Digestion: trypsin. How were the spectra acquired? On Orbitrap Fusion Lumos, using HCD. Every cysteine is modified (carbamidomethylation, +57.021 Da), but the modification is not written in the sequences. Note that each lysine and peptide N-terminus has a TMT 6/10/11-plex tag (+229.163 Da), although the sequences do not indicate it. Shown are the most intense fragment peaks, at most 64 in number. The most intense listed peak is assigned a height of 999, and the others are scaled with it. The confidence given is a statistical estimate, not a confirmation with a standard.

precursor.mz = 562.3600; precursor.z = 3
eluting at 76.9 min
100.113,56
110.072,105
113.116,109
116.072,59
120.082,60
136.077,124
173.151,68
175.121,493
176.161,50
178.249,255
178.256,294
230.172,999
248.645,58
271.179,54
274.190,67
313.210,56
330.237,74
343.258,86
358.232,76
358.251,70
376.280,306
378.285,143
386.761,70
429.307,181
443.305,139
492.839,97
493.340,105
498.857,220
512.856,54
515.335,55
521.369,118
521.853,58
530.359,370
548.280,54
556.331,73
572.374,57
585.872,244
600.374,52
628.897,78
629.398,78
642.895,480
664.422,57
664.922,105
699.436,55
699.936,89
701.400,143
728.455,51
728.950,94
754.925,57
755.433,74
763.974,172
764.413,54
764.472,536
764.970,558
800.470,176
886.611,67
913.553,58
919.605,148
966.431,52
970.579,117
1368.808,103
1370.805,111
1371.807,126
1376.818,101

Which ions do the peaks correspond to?
y1 +R 175.121, y4 +NLL 515.335, y6 +GE 701.400, y7 +V 800.470, y8 +I 913.553, y9 +G 970.579, y10++ +K 664.422, b1 +Q 358.232, b2++ +K 358.251, b3++ +G 386.761, b4++ +I 443.305, b5++ +V 492.839, b7++ +GE 585.872, b8++ +N 642.895, b9++ +L 699.436, y2-NH3 271.179, a1 330.237, whole tag 230.172, b5++ isotope 493.340, b9++ isotope 699.936

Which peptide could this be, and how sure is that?
QKGIVGENLLR [0.99]

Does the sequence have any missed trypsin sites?
1 found, after K2.

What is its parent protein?
Small ribosomal subunit protein uS4 (rpsD, B8G1Z3), residues 85 to 95.

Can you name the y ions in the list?
y1, y4, y6, y7, y8, y9 and y10.

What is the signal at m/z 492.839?
m/z 492.839 is identified as b5++, representing the first 5 residues (QKGIV), charge 2+.